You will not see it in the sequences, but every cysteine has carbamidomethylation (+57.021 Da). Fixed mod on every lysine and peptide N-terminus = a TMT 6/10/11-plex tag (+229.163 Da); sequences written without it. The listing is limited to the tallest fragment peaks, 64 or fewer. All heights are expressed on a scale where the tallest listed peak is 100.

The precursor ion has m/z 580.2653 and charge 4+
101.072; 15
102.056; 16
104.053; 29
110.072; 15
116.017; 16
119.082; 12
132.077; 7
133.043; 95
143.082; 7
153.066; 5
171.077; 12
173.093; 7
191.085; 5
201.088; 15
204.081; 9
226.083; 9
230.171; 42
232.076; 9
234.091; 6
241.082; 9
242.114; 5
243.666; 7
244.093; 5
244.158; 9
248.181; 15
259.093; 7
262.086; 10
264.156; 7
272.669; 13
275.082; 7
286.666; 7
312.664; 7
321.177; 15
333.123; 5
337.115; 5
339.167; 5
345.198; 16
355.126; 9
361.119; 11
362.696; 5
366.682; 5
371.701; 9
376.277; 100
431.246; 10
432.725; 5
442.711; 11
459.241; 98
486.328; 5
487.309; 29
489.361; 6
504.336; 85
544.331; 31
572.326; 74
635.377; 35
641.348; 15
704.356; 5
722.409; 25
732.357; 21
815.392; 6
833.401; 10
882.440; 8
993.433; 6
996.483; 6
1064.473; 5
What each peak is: y1 = 376.28 | y2 = 504.34 | y3 = 635.38 | y4 = 722.41 | y5 = 882.44 | y6 = 996.48 | b1 = 345.20 | b2 = 459.24 | b3 = 572.33 | b4 = 732.36 | b5 = 833.40 | b6 = 993.43 | b7 = 1064.47 | y2-H2O = 486.33 | y2-NH3 = 487.31 | y2-NH3++ = 244.16 | b5-H2O = 815.39 | a2 = 431.25 | a3 = 544.33 | internal AE-CO = 173.09 | internal AE = 201.09 | internal CA-CO = 204.08 | internal EN-H2O = 226.08 | internal CA = 232.08 | internal CT-CO = 234.09 | internal EE-H2O = 241.08 | internal EN = 244.09 | internal EE = 259.09 | internal CT = 262.09 | internal NC = 275.08 | internal TCA = 333.12 | internal CAE = 361.12 | imm Q = 101.07 | imm E = 102.06 | imm M = 104.05 | imm C(cam) = 133.04 | whole tag = 230.17
Likeliest peptide: DNICTCAEENCSMQK - confident
Modifications: only the fixed ones
Theoretical neutral mass: 2317.0213 Da
Error: +4.7 ppm
Matched intensity: 79%
Bond coverage: 13 of 14
Observed mass: 2317.032 Da
Residues the ladder does not order: none

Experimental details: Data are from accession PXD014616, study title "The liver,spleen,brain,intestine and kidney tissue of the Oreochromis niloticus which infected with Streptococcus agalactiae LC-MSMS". Taxon: Oreochromis niloticus niloticus. Conditions of this sample: fraction: 5. Proteins were proteolysed with trypsin. Precursors were fragmented using HCD; instrument: Q Exactive.